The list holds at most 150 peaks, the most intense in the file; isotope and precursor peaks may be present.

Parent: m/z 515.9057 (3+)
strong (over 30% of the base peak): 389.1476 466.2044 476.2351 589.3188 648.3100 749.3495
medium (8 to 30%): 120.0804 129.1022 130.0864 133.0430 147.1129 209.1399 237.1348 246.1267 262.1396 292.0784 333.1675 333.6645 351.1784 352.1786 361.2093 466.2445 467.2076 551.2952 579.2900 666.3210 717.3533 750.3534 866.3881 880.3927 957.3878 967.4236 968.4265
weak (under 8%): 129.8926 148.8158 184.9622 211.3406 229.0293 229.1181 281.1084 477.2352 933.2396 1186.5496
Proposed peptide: HVNDLSMC[Carbamidomethyl]LDVDK, 0.99
Molecular formula: C63H104N18O23S2 | Precursor error: -0.7 ppm | Explained intensity: 83% | Protein's organism: Trichoplusia ni
Peaks accounted for:
mz,ion
147.1129,y1+
262.1396,y2+
361.2093,y3+
476.2351,y4+
589.3188,y5+
749.3495,y6+
880.3927,y7+
967.4236,y8+
237.1348,b2+
351.1784,b3+
466.2044,b4+
579.2900,b5+
666.3210,b6+
333.6645,b6++
957.3878,b8+
129.1022,y1-H2O+
130.0864,y1-NH3+
333.1675,b3-H2O+
648.3100,b6-H2O+
209.1399,a2+
551.2952,a5+
229.1181,int DL
292.0784,int MC[Carbamidomethyl]
389.1476,int C[Carbamidomethyl]LD
133.0430,C(cam) immonium
467.2076,b4+ isotope
477.2352,y4+ isotope
750.3534,y6+ isotope
968.4265,y8+ isotope

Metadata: organism=Trichoplusia ni. Recorded for this sample: strain: High Five cells; material: purified recombinant human UBR4/KCMF1/CALM1 complex with copurified insect proteins; extract: HisTrap affinity and size-exclusion purification. Proteins were proteolysed with trypsin. Acquisition details: instrument Orbitrap Exploris 480, fragmentation HCD.